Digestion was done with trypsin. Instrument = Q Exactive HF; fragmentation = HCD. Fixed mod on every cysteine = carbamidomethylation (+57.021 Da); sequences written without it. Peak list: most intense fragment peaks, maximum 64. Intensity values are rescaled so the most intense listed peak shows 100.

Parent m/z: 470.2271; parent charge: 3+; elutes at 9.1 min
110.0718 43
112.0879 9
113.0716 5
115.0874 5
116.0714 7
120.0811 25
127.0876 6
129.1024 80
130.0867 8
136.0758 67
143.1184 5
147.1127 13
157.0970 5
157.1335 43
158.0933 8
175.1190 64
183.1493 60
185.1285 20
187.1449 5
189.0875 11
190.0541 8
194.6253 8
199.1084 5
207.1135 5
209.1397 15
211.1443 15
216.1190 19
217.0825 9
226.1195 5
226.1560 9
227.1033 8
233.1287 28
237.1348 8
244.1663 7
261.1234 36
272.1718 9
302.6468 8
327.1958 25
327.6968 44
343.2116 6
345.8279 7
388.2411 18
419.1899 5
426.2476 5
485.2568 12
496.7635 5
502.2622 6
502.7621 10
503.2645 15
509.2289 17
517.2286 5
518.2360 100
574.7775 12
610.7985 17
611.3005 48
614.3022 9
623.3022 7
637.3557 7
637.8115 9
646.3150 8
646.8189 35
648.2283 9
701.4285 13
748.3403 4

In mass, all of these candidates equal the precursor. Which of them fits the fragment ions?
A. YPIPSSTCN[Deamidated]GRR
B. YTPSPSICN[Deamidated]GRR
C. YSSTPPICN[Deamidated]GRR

Choice A, YPIPSSTCN[Deamidated]GRR.

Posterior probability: 98%
Annotated peaks:
112.0879,Imm-R-NH3
136.0758,Imm-Y
158.0933,y1-NH3
175.1190,y1
194.6253,y3++
233.1287,a2
261.1234,b2
345.8279,y9+++
388.2411,y3
485.2568,y4-H2O
503.2645,y4
509.2289,y9-H2O++
518.2360,y9++
574.7775,y10++
614.3022,y11-H2O++
623.3022,y11++
648.2283,internal PSSTCN[Deamidated]